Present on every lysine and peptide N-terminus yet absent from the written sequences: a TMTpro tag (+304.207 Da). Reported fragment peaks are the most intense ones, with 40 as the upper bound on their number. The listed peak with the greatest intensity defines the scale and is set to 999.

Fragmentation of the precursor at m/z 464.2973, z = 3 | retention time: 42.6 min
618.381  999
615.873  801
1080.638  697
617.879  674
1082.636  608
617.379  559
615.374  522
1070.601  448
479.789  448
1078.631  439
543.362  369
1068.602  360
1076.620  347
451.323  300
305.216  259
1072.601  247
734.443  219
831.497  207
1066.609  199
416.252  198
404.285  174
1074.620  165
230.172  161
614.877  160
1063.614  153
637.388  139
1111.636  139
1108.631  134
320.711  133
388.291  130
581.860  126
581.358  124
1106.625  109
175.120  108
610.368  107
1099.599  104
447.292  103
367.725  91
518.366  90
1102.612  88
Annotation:
y1+ 451.323
y3+ 637.388
y4+ 734.443
y4++ 367.725
y5+ 831.497
y5++ 416.252
b1+ 404.285
b2-NH3+ 543.362
b3-NH3++ 320.711
whole tag 305.216
Proposed sequence: VRPPGEK (0.99)
Modified residues: only the fixed ones | Elemental formula: C50[13C]14H109N13[15N]4O16 | Precursor mass error: +8.0 ppm | Bond coverage: 5 of 6 | Order taken from the database: G5-E6

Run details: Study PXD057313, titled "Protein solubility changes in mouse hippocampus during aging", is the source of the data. Origin (species): Mus musculus. Experimental condition: run type: fraction series; material: hippocampus; fraction: 1. The enzyme used for digestion was trypsin. Mass spectrometer Orbitrap Exploris 480, fragmentation HCD.